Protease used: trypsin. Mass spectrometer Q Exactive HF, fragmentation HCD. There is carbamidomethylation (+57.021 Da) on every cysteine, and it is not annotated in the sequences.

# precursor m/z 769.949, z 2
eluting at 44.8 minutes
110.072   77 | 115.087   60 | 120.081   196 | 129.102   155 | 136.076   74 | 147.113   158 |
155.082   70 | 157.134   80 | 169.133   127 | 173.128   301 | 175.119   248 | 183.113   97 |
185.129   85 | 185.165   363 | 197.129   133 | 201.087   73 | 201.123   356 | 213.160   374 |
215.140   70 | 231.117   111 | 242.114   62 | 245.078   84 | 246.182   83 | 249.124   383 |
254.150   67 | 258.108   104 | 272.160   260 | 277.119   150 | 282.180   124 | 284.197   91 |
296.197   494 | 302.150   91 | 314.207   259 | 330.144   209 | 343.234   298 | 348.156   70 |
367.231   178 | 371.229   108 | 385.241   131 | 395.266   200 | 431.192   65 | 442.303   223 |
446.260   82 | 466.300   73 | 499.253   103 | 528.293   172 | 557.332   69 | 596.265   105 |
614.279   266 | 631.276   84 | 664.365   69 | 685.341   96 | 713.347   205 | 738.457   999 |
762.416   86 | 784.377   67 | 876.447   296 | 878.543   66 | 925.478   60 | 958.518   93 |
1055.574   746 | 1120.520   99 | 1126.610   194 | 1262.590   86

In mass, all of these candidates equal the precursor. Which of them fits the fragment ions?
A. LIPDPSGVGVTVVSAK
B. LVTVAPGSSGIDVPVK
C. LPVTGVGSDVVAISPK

B fits best.

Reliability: highly likely
Ions assigned: y1 147.113, y2 246.182, y3 343.234, y4 442.303, y5 557.332, y10 958.518, y11 1055.574, y11++ 528.293, y12 1126.610, b2 213.160, b3 314.207, y1-H2O 129.102, b3-H2O 296.197, b4-H2O 395.266, b5-H2O 466.300, a2 185.165, int PGS 242.114, int TVA-H2O 254.150, int TVA 272.160, int VTVA 371.229, int PGSSGI 499.253